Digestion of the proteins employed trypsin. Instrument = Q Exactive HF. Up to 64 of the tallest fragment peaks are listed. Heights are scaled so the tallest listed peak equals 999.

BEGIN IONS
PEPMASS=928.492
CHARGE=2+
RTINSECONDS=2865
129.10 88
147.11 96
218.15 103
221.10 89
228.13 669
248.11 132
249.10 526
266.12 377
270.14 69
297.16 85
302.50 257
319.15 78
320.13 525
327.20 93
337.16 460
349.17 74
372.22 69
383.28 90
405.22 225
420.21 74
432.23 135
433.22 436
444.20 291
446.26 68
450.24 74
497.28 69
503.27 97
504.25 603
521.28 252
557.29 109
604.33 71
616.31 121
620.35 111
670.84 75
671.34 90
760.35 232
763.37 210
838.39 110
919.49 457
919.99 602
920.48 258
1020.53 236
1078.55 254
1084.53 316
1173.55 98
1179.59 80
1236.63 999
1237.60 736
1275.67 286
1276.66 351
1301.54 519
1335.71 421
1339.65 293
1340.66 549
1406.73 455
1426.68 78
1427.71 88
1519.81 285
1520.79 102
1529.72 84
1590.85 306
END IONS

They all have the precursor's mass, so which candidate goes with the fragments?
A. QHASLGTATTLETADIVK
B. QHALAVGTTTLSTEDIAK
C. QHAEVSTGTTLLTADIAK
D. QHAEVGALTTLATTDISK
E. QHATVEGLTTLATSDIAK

Answer: B
b and y ions with a match: 5 for A, 16 for B, 8 for C, 5 for D and 8 for E.

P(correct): 0.99
Marked peaks: {"1236.63": "y12", "228.13": "internal AVG", "504.25": "b5-NH3", "919.99": "precursor-H2O++ M+1", "249.10": "b2-NH3", "320.13": "b3-NH3", "337.16": "b3", "919.49": "precursor-H2O++", "1406.73": "y14", "433.22": "b4-NH3", "1335.71": "y13", "266.12": "b2", "1590.85": "y16", "1519.81": "y15", "1078.55": "y10", "521.28": "b5", "763.37": "y7", "432.23": "b4-H2O", "248.11": "b2-H2O", "620.35": "b6", "557.29": "y5-H2O", "218.15": "y2", "503.27": "b5-H2O", "147.11": "y1", "129.10": "y1-H2O", "1179.59": "y11", "319.15": "b3-H2O", "450.24": "b4", "446.26": "y4"}
Apparently also in the isolation window: ITDNIGC[+57.0215]VM[+15.9949]TGM[+15.9949]IADSK (2+, m/z 929.42): y3 349.17, y4 420.21, b4 444.20, y8 838.39, y12 1301.54